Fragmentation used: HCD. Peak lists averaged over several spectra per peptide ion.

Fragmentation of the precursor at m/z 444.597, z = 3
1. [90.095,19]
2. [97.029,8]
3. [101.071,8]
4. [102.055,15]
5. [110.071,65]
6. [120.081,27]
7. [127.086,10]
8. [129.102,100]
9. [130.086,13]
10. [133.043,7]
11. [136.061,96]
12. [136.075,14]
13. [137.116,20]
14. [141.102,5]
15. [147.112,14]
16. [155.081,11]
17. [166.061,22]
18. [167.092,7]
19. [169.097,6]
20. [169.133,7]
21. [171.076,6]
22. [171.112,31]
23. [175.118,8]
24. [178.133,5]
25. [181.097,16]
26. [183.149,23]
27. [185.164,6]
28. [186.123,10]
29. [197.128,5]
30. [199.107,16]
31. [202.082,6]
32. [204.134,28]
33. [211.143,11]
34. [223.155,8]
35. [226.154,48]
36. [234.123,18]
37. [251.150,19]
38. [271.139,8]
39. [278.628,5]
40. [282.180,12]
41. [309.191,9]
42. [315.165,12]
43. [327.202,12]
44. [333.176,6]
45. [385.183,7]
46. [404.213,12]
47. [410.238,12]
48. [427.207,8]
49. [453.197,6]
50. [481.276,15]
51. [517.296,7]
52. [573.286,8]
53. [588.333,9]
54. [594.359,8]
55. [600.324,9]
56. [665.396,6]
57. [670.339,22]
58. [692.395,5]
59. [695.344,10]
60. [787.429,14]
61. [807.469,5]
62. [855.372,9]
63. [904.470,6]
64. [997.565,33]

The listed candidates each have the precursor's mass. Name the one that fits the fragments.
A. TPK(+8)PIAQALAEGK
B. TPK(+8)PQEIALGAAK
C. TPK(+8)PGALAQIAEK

Choice A (TPK(+8)PIAQALAEGK). The counts of b and y ions that match are 10 for A, 3 for B and 4 for C.

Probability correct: 0.99
Annotation:
- Q immonium, 101.071
- E immonium, 102.055
- y1-H2O, 129.102
- y1-NH3, 130.086
- y1, 147.112
- y3²⁺, 167.092
- a2, 171.112
- b2-H2O, 181.097
- y2-H2O, 186.123
- b2, 199.107
- y2, 204.134
- internal AQA, 271.139
- internal PIA, 282.180
- y3-H2O, 315.165
- y3, 333.176
- y4, 404.213
- internal PIAQ, 410.238
- internal PIAQA, 481.276
- y5, 517.296
- y6, 588.333
- internal PIAQAL, 594.359
- y8, 787.429
- y10, 997.565